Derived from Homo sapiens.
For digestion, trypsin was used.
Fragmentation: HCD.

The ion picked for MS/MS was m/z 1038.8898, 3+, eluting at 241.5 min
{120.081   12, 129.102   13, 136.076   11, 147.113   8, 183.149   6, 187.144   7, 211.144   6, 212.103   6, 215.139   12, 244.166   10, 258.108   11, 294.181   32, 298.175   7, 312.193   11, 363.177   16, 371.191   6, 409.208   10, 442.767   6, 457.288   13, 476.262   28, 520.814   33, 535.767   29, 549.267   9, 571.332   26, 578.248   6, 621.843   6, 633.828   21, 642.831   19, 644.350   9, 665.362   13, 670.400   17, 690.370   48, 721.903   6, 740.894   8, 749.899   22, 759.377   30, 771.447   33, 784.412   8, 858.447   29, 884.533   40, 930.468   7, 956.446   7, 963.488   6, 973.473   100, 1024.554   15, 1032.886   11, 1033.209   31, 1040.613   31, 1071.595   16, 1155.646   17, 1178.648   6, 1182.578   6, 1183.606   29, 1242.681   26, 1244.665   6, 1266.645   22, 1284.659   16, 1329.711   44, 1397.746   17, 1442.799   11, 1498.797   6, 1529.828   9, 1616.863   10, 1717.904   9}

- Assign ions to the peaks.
  147.113 y1
457.288 y4
571.332 y5
670.400 y6
771.447 y7
884.533 y8
442.767 y8²⁺
1040.613 y10
520.814 y10²⁺
1155.646 y11
1242.681 y12
621.843 y12²⁺
1329.711 y13
665.362 y13²⁺
1442.799 y14
721.903 y14²⁺
1529.828 y15
1616.863 y16
1717.904 y17
1071.595 y21²⁺
1178.648 y23²⁺
363.177 b2
476.262 b3
644.350 b5
759.377 b6
858.447 b7
973.473 b8
535.767 b9²⁺
1183.606 b10
1284.659 b11
642.831 b11²⁺
1397.746 b12
1498.797 b13
749.899 b13²⁺
129.102 y1-H2O
371.191 b6-H2O²⁺
956.446 b8-NH3
1266.645 b11-H2O
633.828 b11-H2O²⁺
690.370 b12-H2O²⁺
740.894 b13-H2O²⁺
784.412 b14-H2O²⁺
1032.886 p-H2O³⁺
1033.209 p-NH3³⁺
183.149 internal IP-CO
187.144 internal LT-CO
211.144 internal IP
215.139 internal LT
294.181 internal PLT-H2O
312.193 internal PLT
136.076 immonium Y

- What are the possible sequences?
  (carb)-YRIPADVDPLTITSSLSSDGVLTVNGPRK (99%)

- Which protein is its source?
  Alpha-crystallin B chain (CRYAB, P02511), residues 122 to 150.

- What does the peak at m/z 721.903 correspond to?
  The peak at m/z 721.903 is the ion y14²⁺, which here means the last 14 residues (LSSDGVLTVNGPRK), charge 2+.

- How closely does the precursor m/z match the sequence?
  Calc. m/z 1038.8858, error +3.8 ppm.

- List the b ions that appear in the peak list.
  b2, b3, b5, b6, b7, b8, b9, b10, b11, b12 and b13.